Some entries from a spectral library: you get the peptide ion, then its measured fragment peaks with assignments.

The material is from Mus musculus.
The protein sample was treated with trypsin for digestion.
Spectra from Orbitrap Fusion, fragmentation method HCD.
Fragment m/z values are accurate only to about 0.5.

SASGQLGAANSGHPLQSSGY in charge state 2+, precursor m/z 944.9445
129.1 11
138.1 9
159.0 12 b2+
186.1 18
204.2 11
211.1 9
239.0 11 y2+
246.1 15 b3+
273.1 43
285.2 14 b4-H2O+
303.1 14 b4+
320.2 17
339.2 10
368.2 10
386.3 15
396.2 12 y4-NH3+
413.2 38 y4+
414.2 17
431.2 24 b5+
499.3 16
516.3 13 a6+
526.3 21 b6-H2O+
527.3 18
541.2 13 y5+
544.3 23 b6+
595.3 14
654.5 17 y6+ or b8-H2O+
672.3 12 b8+
673.5 14 y14++
708.3 12
743.4 9 b9+
751.4 54 y7+
752.3 24 y7+ isotope
773.5 10
785.4 11
805.4 14
837.2 9
854.0 9
857.5 12 b10+
896.6 10
927.5 17 b11-NH3+ or y9-H2O+
933.5 17
936.7 23
1020.4 9
1032.5 20 y10+
1033.5 16 y10+ isotope
1046.6 11
1138.5 9 b13+
1139.6 10
1146.6 33 y11+
1147.5 20 y11+ isotope
1148.5 11
1217.6 55 y12+
1218.6 36 y12+ isotope
1219.7 12
1288.6 24 y13+
1289.7 25
1328.7 10 y14-NH3+
1345.6 100 y14+
1346.7 72 y14+ isotope
1347.6 25
1348.7 9
1458.8 20 y15+ or b16-H2O+
1459.8 18
Conf.: confident, 99%

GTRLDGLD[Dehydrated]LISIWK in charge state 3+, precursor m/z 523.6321
129.1 15 y1-H2O+
136.1 21
143.1 24
159.0 43
175.1 17
199.2 16
201.2 25
229.1 12
233.1 11
283.0 11
286.2 17
296.2 18
301.0 19 b6++
315.2 13 b3+
316.1 13 y2-NH3+
333.2 50 y2+
334.3 39
343.4 40
423.3 20
439.5 14
448.4 30
482.4 20
483.3 11
496.0 21
505.0 48 y13+++ or y9-H2O++
533.3 100 y4+
534.3 32 y4+ isotope
552.3 46
600.3 21 b6+
646.4 21 y5+
649.4 28
668.4 14
686.4 14
695.3 14
702.1 6
713.4 15 b7+
755.5 10
756.5 5
759.5 6 y6+
762.5 6
800.4 9
810.4 36 b8+
811.5 21 b8+ isotope
812.6 9
875.4 7
877.5 48
905.5 3 b9-H2O+
916.5 4
923.5 20 b9+
924.6 12 b9+ isotope
940.6 3
941.5 4
1006.5 2
1009.6 2
1018.4 2
1031.5 2
1036.6 2 b10+
1057.6 1
1105.7 4 b11-H2O+
1106.5 2 b11-H2O+ isotope
1123.7 1 b11+
1124.6 2 y10-NH3+
1147.6 1
Conf.: probable, 85%